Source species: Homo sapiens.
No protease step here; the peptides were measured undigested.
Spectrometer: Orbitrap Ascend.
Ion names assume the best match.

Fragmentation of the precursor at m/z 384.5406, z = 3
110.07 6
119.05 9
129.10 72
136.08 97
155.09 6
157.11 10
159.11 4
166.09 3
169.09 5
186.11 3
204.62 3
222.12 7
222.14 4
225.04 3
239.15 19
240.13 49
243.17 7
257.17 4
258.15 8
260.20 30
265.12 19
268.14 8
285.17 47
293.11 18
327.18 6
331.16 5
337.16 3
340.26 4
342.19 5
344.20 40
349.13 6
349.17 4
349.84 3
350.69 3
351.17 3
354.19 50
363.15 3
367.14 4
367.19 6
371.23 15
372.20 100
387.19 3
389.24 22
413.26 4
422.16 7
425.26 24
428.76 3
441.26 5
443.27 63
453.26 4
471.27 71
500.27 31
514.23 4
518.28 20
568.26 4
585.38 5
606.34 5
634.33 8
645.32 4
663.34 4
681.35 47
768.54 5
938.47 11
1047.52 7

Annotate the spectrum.
260.20 -> y2 +KL, 389.24 -> y3 +E, 518.28 -> y4 +E, 681.35 -> y5 +Y, 285.17 -> b2 +RQ, 372.20 -> b3 +S, 471.27 -> b4 +V, 634.33 -> b5 +Y, 243.17 -> y2-17, 371.23 -> y3-18, 500.27 -> y4-18, 663.34 -> y5-18, 268.14 -> b2-17, 354.19 -> b3-18, 257.17 -> a2, 344.20 -> a3, 443.27 -> a4, 606.34 -> a5, 240.13 -> int EK-18, 258.15 -> int EK, 265.12 -> int YE-28, 293.11 -> int YE, 387.19 -> int EEK, 422.16 -> int YEE, 136.08 -> immonium Y

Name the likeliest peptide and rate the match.
RQSVYEEKL (secure)

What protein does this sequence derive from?
Eukaryotic translation initiation factor 3 subunit A (EIF3A, Q14152), residues 768 to 776.

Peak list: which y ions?
y2, y3, y4 and y5.

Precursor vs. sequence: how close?
Computed m/z 384.5400, giving +1.5 ppm error.

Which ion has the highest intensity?
m/z 372.20: b3, the first 3 residues (RQS), charge 1+.